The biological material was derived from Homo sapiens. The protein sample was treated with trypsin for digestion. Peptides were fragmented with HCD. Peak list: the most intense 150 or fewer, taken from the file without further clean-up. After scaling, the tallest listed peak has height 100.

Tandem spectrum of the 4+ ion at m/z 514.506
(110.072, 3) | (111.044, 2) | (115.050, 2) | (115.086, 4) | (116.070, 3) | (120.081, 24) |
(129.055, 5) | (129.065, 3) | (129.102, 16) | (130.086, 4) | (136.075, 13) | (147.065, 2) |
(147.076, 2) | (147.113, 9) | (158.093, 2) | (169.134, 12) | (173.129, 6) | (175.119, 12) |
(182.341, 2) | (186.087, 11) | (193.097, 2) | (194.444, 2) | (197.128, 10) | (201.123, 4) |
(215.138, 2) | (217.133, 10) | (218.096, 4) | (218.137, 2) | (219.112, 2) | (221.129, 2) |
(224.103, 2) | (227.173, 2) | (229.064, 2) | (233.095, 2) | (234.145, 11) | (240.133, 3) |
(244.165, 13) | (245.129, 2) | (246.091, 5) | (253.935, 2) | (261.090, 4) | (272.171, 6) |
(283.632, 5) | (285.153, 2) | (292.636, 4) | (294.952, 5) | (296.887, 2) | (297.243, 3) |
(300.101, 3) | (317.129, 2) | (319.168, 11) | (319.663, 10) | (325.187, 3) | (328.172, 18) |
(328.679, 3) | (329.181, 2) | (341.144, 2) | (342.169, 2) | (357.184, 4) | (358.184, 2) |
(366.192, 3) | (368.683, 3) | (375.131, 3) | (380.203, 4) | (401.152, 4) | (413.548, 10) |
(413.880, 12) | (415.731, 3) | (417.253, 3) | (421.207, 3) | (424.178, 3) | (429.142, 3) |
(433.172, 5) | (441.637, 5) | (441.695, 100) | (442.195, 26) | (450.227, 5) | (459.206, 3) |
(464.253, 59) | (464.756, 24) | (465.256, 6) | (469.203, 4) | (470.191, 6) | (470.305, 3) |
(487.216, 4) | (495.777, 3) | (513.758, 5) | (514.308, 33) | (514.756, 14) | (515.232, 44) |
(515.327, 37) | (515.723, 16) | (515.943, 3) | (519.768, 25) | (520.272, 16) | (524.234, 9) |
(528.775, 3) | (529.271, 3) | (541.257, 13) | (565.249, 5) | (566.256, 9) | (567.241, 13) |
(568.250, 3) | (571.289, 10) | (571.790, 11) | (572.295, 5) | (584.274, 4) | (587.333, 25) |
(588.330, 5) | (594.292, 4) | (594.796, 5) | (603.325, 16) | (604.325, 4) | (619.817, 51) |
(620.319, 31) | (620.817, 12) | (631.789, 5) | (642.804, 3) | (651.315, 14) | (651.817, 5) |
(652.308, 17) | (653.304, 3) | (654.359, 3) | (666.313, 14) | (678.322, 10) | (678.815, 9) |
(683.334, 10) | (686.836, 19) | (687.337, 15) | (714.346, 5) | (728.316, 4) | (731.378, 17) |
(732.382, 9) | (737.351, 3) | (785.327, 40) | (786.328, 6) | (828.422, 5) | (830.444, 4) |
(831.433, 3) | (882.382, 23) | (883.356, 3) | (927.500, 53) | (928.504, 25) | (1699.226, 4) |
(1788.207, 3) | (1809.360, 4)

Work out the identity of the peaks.
mz,ion
175.119,y(1)
417.253,y(3)
603.325,y(5)
731.378,y(6)
366.192,y(6)²⁺
830.444,y(7)
415.731,y(7)²⁺
927.500,y(8)
464.253,y(8)²⁺
528.775,y(9)²⁺
594.292,y(10)²⁺
651.315,y(11)²⁺
686.836,y(12)²⁺
487.216,b(4)
292.636,b(5)²⁺
683.334,b(6)
342.169,b(6)²⁺
158.093,y(1)-NH3
714.346,y(6)-NH3
357.184,y(6)-H2O²⁺
519.768,y(9)-H2O²⁺
642.804,y(11)-NH3²⁺
678.322,y(12)-NH3²⁺
240.133,b(2)-NH3
120.081,b(2)-H2O²⁺
469.203,b(4)-H2O
470.191,b(4)-NH3
566.256,b(5)-H2O
567.241,b(5)-NH3
283.632,b(5)-H2O²⁺
666.313,b(6)-NH3
737.351,b(7)-NH3
368.683,b(7)-H2O²⁺
285.153,int. VAN
317.129,int. ANM
325.187,int. PVQ
375.131,int. NME
464.756,y(8)²⁺ iso1
465.256,y(8)²⁺ iso2
520.272,y(9)-H2O²⁺ iso1
594.796,y(10)²⁺ iso1
604.325,y(5) iso1
651.817,y(11)²⁺ iso1
687.337,y(12)²⁺ iso1
732.382,y(6) iso1
928.504,y(8) iso1

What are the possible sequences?
QKDDPVANMEPVQGENKR
Conf.: 99%

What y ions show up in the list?
y1, y3, y5, y6, y7, y8, y9, y10, y11 and y12.

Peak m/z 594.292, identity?
m/z 594.292 represents y(10)²⁺, namely the last 10 residues (MEPVQGENKR), charge 2+.

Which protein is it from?
Dynein axonemal assembly factor 10 (DNAAF10, Q96MX6), residues 148 to 165.